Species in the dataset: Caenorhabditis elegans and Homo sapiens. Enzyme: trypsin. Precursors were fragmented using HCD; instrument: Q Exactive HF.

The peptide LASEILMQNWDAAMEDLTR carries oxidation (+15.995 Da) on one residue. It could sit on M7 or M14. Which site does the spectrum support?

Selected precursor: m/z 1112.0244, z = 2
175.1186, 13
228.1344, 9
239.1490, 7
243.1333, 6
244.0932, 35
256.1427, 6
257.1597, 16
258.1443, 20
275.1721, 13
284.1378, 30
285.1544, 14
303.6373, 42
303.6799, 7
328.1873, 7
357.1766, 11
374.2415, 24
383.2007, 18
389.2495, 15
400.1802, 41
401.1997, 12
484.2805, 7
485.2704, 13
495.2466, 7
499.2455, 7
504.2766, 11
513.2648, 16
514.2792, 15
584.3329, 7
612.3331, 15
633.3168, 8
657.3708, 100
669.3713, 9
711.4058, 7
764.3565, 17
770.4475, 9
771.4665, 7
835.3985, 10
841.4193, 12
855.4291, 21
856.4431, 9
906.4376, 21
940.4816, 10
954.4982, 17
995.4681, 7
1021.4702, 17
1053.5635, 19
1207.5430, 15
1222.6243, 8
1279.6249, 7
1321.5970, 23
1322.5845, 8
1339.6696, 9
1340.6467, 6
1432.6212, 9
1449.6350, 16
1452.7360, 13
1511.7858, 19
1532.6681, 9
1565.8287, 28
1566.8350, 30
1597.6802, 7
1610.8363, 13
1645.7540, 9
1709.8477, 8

For y8+ at 906.4376, y9+ at 1021.4702 and y11+ at 1321.5970, M7 gives a match and placement on M14 gives none. M7 carries the modification: LASEILM[+15.9949]QNWDAAMEDLTR.

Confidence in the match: firm, 99%
Peak assignments:
y1+: 175.1186
y3+: 389.2495
b4+: 401.1997
y4+: 504.2766
b5+: 514.2792
y5+: 633.3168
y6+: 764.3565
y7+: 835.3985
y8+: 906.4376
y9+: 1021.4702
y10+: 1207.5430
y11+: 1321.5970
y12-NH3+: 1432.6212
y12+: 1449.6350
y13-CH4SO+: 1532.6681
y14-CH4SO+: 1645.7540